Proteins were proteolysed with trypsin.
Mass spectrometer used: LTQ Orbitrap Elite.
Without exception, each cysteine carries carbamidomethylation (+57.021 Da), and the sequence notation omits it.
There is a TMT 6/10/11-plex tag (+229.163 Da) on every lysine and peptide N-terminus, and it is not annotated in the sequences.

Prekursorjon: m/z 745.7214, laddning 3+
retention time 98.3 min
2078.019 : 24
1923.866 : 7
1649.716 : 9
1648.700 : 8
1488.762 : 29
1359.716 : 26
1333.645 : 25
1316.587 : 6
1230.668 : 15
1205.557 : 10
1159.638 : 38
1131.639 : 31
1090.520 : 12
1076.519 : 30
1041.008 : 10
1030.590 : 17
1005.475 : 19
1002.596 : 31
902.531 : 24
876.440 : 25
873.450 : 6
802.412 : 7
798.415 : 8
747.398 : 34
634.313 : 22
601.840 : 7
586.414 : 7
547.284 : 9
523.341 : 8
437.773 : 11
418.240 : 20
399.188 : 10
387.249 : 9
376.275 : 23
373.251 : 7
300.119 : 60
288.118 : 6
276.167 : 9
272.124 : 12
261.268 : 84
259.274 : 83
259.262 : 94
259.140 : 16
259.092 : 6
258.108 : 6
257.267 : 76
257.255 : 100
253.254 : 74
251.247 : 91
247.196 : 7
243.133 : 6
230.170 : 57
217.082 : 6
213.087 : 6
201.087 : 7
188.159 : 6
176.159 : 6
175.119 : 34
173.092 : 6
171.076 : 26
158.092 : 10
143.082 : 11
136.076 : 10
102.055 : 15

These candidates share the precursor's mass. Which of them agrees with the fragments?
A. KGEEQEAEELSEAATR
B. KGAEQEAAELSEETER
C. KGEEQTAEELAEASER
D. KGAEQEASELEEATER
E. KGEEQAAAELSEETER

Chosen: A (KGEEQEAEELSEAATR). Count of matched b and y ions: 17 for A, 2 for B, 9 for C, 2 for D and 7 for E.

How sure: 99%
Peak identities:
mz,ion
102.055,immonium E
158.092,y1-NH3
175.119,y1
230.170,cleaved tag
259.140,y2-NH3
272.124,int EAA
276.167,y2
288.118,int SEA
387.249,b3++
418.240,y4
547.284,y5
634.313,y6
747.398,y7
876.440,y8
902.531,b4
1002.596,a5
1005.475,y9
1030.590,b5
1076.519,y10
1131.639,a6
1159.638,b6
1205.557,y11
1230.668,b7
1316.587,y12-NH3
1359.716,b8
1488.762,b9